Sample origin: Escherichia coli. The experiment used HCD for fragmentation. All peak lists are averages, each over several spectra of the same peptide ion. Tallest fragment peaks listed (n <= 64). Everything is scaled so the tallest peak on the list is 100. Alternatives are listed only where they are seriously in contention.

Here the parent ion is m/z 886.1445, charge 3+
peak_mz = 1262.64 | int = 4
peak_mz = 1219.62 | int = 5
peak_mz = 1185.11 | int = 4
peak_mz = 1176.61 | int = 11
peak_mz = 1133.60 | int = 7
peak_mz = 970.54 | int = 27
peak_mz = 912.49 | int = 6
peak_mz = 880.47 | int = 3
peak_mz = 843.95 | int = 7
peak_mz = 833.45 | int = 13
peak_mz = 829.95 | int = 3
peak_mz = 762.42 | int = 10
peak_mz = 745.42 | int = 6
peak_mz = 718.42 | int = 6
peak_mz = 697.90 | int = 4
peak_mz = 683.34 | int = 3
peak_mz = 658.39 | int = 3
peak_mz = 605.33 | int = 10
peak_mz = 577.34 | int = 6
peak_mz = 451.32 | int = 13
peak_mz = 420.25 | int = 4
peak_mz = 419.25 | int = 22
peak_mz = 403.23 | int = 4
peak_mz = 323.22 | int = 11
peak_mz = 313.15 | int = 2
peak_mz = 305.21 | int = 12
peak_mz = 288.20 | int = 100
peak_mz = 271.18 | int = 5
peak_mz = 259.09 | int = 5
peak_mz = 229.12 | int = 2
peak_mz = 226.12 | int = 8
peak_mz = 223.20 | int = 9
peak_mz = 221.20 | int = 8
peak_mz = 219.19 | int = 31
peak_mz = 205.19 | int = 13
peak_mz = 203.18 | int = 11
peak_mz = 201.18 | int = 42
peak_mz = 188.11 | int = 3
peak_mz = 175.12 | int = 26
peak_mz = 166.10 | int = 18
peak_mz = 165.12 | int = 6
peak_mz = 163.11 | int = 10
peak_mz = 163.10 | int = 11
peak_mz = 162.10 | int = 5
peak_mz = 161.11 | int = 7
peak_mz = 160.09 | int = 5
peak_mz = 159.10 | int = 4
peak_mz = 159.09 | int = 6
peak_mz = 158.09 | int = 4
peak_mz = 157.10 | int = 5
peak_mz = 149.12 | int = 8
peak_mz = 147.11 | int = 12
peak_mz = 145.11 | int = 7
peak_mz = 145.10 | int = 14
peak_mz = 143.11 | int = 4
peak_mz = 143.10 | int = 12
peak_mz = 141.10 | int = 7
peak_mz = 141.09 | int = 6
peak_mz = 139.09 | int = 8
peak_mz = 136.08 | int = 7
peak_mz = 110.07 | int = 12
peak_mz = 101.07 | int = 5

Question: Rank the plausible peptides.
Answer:
#1 (+304.21)-NWIDK(+304.21)EEYPQSAAIDLR, high

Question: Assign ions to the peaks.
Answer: y2 at 288.20, y9 at 970.54, y1 at 175.12, b1 at 419.25, b4 at 833.45, cleaved tag at 305.21, b15-NH3²⁺ at 1176.61, b7²⁺ at 762.42, b2 at 605.33, int. PQ at 226.12, y10 at 1133.60, immonium Y at 136.08, b8²⁺ at 843.95, a2 at 577.34, y7 at 745.42, y13²⁺ at 912.49, b3 at 718.42, immonium W at 159.09, immonium Q at 101.07, int. EE at 259.09, y2-NH3 at 271.18, b6²⁺ at 697.90, y1-NH3 at 158.09, y3 at 403.23, y11 at 1262.64, b15²⁺ at 1185.11, y6 at 658.39, prec-NH3³⁺ at 880.47, int. PQS at 313.15, int. ID at 229.12

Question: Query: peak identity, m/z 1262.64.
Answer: It is y11 at m/z 1262.64: the last 11 residues (EYPQSAAIDLR), charge 1+.

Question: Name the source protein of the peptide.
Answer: Glutamate decarboxylase alpha (gadA, P69908), residues 83 to 99 (not unique: other genes encoding it, 1).